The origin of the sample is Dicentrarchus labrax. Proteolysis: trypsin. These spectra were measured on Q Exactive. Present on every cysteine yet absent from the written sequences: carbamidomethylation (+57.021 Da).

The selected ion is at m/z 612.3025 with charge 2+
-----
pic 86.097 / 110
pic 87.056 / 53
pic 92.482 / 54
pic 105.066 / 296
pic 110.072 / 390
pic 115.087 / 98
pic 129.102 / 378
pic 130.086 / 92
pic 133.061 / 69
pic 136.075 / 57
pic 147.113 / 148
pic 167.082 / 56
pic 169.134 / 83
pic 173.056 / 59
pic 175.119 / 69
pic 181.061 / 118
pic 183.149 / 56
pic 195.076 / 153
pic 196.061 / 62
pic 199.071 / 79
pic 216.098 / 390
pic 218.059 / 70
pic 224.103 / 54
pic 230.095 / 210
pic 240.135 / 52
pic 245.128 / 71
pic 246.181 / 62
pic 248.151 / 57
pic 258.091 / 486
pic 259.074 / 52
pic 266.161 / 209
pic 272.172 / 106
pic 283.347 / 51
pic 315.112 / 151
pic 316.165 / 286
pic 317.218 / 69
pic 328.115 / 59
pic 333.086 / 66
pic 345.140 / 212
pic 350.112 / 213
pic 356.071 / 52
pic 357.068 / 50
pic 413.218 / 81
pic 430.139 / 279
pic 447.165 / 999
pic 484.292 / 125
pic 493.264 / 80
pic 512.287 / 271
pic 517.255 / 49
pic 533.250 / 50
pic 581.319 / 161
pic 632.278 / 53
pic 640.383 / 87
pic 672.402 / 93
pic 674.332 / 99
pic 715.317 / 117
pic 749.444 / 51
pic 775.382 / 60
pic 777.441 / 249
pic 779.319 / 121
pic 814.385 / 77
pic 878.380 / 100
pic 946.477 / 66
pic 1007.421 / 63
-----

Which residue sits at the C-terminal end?
Residue: asparagine (N).

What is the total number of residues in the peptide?
11 residues in total.

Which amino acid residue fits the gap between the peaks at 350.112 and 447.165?
For a gap of 97.053, the match is proline (P), with residue mass 97.053.

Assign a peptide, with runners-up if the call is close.
#1 HKPFAPVPCGN, 98%

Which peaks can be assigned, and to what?
87.056 imm. N, 110.072 imm. H, 133.061 y1, 173.056 y2-NH3, 248.151 b2-H2O, 266.161 b2, 315.112 int PCG, 316.165 int PFA, 333.086 y3-NH3, 350.112 y3, 413.218 int PFAP, 430.139 y4-NH3, 447.165 y4, 512.287 int PFAPV, 581.319 b5, 749.444 a7, 777.441 b7